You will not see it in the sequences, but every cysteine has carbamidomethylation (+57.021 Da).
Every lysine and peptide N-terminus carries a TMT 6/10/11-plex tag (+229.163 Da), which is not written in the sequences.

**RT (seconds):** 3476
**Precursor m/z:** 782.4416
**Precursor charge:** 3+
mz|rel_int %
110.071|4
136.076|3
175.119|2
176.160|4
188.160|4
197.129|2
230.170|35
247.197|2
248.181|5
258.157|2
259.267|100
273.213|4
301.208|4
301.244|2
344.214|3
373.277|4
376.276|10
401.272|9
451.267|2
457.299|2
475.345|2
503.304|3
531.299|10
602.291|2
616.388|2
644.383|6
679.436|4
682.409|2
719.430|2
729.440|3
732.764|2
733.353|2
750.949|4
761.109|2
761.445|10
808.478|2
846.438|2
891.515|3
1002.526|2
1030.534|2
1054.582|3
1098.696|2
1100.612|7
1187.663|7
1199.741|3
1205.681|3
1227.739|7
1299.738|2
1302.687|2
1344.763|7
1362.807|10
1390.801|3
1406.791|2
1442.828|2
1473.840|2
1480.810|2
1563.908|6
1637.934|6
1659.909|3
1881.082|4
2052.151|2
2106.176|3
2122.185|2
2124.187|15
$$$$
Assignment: ATELPKEYM[Oxidation]EGFVK
Estimated probability: 99%
Not ruled out: nothing close
Modified residues: oxidation on M9
Molecular formula: C99[13C]12H176N19[15N]3O30S
Monoisotopic mass: 2344.2957 Da
Error: +3.1 ppm
Bonds covered: 10 of 13
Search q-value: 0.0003
Protein match: Leucine--tRNA ligase (leuS, P36430)
Protein positions: 690-703
Measured neutral mass: 2344.303 Da
Fragment ions: cleaved tag (230.170) | b3 (531.299) | a8 (1362.807) | y1 (376.276) | b7 (1227.739) | b4 (644.383) | y10-CH4SO (1637.934) | y4 (679.436) | b1 (301.208) | a1 (273.213) | b11-CH4SO (1659.909) | a3 (503.304) | a7 (1199.741) | imm. Y (136.076) | b8 (1390.801) | y6-CH4SO (891.515) | y7-CH4SO (1054.582) | y5 (808.478) | y2 (475.345) | b6 (1098.696) | precursor-CH4SO 3+ (761.109) | a4 (616.388) | b9-CH4SO (1473.840)

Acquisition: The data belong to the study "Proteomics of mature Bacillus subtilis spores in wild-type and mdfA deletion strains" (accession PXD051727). Sampled organism(s): Bacillus subtilis PY79. enzyme=trypsin. The experiment used Orbitrap Fusion as its mass spectrometer.